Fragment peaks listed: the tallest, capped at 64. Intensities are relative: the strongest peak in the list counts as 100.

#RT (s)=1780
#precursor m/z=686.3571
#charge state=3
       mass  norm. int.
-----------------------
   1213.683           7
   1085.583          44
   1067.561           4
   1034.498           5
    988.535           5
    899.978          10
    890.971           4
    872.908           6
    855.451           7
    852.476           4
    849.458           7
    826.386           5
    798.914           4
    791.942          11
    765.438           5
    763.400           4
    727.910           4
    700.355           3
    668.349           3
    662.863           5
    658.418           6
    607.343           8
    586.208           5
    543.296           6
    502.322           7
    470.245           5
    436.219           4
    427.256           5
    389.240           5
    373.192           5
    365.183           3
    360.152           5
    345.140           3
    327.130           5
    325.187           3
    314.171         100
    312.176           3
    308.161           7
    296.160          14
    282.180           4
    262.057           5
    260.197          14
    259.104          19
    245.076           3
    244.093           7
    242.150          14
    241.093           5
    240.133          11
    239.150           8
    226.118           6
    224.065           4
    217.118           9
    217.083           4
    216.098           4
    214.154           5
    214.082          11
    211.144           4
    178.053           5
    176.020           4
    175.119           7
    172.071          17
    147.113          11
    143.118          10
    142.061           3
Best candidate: [+57.0215]-SNTDGALQKPSNEGVIEIK
ID confidence: 0.65
Measured neutral mass: 2056.049 Da
Ions assigned:
1085.58 → y_10
259.10 → b_2
242.15 → int GAL
260.20 → y_2
147.11 → y_1
791.94 → y_15++
899.98 → y_17++
607.34 → y_11++
849.46 → y_16++
244.09 → int DGA
1213.68 → y_11
502.32 → y_4
658.42 → y_6
543.30 → y_10++
988.54 → y_9
586.21 → b_6-NH3
662.86 → y_12-NH3++
389.24 → y_3
360.15 → b_3
241.09 → b_2-H2O
727.91 → y_13++
890.97 → y_17-H2O++
345.14 → int TDGA

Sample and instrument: Sample species: Homo sapiens. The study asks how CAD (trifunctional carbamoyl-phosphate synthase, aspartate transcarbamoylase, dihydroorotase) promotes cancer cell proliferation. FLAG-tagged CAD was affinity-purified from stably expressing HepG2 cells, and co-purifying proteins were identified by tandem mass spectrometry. Recorded for this sample: strain: HepG2; material: cell lysate; genotype: stable expression of FLAG-tagged CAD; treatment: pull-down with bait FLAG-CAD; extract: anti-FLAG M2 affinity purification, on-bead tryptic digest. Digestion: trypsin. Fragmentation by HCD; spectra measured on Q Exactive.